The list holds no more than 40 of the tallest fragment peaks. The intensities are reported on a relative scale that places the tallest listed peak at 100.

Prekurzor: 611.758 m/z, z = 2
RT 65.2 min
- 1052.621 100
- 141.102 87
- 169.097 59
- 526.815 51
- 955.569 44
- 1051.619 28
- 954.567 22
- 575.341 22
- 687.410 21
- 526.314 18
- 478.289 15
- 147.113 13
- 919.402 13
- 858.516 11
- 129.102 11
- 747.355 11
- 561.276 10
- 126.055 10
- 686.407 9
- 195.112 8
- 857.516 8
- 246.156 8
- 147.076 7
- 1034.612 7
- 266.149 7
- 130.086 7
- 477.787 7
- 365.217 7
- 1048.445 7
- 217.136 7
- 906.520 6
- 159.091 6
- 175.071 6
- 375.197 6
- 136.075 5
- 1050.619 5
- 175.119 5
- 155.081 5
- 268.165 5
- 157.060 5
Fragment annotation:
y7	919.402
y5	747.355
y4	561.276
y2	246.156
a2	147.076
y8	1048.445
imm. W	159.091
b2	175.071
y3	375.197
y1	175.119
b2-H2O	157.060
Peptide call: SSEGDWWEAR
Certainty: fairly high
Modifications: none; Elemental formula: C53H71N15O19; Explained intensity: 12%; Backbone bonds with an ion: 7 of 9; Protein: Tyrosine-protein kinase Fyn (FYN, P06241); Location: 114-123

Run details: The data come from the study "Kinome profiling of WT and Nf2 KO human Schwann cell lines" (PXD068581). Taxonomy: Homo sapiens. Conditions of this sample: strain: hTERT ipn02.3 2lambda Schwann cell line; material: cultured Schwann cells; genotype: NF2 knockout; clone: NF2 knockout clone 3; medium: DMEM with 10% fetal bovine serum; extract: multiplexed kinase inhibitor bead (MIB) enrichment. For digestion, trypsin was used. These are HCD spectra acquired on Q Exactive HF.